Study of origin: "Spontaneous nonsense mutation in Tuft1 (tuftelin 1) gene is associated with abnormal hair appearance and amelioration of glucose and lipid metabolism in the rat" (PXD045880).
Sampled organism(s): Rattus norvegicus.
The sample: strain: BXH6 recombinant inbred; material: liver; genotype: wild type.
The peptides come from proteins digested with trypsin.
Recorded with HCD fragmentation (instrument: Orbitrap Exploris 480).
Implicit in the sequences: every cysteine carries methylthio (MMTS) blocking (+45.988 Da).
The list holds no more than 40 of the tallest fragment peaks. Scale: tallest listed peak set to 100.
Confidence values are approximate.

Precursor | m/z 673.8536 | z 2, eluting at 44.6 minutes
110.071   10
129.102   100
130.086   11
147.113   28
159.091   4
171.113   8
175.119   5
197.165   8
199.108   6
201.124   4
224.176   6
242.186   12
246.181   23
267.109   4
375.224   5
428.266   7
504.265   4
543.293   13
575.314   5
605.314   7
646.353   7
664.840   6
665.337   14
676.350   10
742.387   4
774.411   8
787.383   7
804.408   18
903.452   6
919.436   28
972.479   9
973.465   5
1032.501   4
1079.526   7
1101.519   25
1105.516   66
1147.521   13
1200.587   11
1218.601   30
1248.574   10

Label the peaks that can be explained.
147.113 [y1+ +K] | 246.181 [y2+ +V] | 375.224 [y3+ +E] | 504.265 [y4+ +E] | 605.314 [y5+ +T] | 676.350 [y6+ +A] | 804.408 [y7+ +Q] | 919.436 [y8+ +D] | 1105.516 [y9+ +W] | 1218.601 [y10+ +L] | 242.186 [b2+ +KL] | 428.266 [b3+ +W] | 543.293 [b4+ +D] | 742.387 [b6+ +QA] | 972.479 [b8+ +TE] | 1101.519 [b9+ +E] | 1200.587 [b10+ +V] | 129.102 [y1-H2O+] | 130.086 [y1-NH3+] | 787.383 [y7-NH3+] | 224.176 [b2-H2O+] | 664.840 [prec-H2O++] | 665.337 [prec-NH3++] | 159.091 [immonium W]

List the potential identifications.
  KLWDQATEEVK (0.99)

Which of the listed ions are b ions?
b2, b3, b4, b6, b8, b9 and b10.